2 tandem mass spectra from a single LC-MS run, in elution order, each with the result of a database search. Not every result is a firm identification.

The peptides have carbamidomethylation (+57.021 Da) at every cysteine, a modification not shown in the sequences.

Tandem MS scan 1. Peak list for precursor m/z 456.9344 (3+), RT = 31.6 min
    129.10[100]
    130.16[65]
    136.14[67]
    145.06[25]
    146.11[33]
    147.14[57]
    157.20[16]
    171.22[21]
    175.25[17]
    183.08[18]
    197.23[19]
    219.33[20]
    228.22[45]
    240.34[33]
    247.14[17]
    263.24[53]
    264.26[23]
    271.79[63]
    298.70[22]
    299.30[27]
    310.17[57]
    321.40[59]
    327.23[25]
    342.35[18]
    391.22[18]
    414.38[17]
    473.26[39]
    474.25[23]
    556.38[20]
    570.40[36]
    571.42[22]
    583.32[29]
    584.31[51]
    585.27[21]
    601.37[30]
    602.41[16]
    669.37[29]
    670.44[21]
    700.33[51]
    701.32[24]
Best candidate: IIDITILPEWR
Certainty: 50%
Could also be: nothing close
Fragment ions:
    129.10[100] [unknown]
    130.16[65] [unknown]
    136.14[67] [unknown]
    145.06[25] [unknown]
    146.11[33] [unknown]
    147.14[57] [unknown]
    157.20[16] [y1-H2O+]
    171.22[21] [unknown]
    175.25[17] [y1+]
    183.08[18] [unknown]
    197.23[19] [unknown]
    219.33[20] [unknown]
    228.22[45] [unknown]
    240.34[33] [unknown]
    247.14[17] [unknown]
    263.24[53] [unknown]
    264.26[23] [unknown]
    271.79[63] [unknown]
    298.70[22] [unknown]
    299.30[27] [unknown]
    310.17[57] [unknown]
    321.40[59] [unknown]
    327.23[25] [unknown]
    342.35[18] [unknown]
    391.22[18] [unknown]
    414.38[17] [unknown]
    473.26[39] [unknown]
    474.25[23] [unknown]
    556.38[20] [b5+]
    570.40[36] [unknown]
    571.42[22] [unknown]
    583.32[29] [unknown]
    584.31[51] [unknown]
    585.27[21] [unknown]
    601.37[30] [unknown]
    602.41[16] [unknown]
    669.37[29] [b6+]
    670.44[21] [unknown]
    700.33[51] [y5+]
    701.32[24] [y5+ M+1]

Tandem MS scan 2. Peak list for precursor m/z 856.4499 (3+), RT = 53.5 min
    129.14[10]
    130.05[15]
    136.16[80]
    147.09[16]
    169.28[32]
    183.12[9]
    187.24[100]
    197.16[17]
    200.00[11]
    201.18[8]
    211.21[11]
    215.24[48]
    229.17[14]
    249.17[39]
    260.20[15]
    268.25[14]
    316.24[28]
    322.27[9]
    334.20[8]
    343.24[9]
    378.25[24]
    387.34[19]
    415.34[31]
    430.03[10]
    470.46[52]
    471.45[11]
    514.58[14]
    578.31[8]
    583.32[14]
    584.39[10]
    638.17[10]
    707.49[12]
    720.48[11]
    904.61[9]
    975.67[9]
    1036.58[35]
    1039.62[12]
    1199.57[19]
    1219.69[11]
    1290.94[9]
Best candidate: unidentified

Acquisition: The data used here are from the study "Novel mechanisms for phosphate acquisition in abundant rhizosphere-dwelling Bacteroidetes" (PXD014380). Origin (species): Flavobacterium sp. 316. Digest: trypsin. Run on Orbitrap Fusion ETD. Fragments were measured at unit resolution, so match them within 0.5 m/z.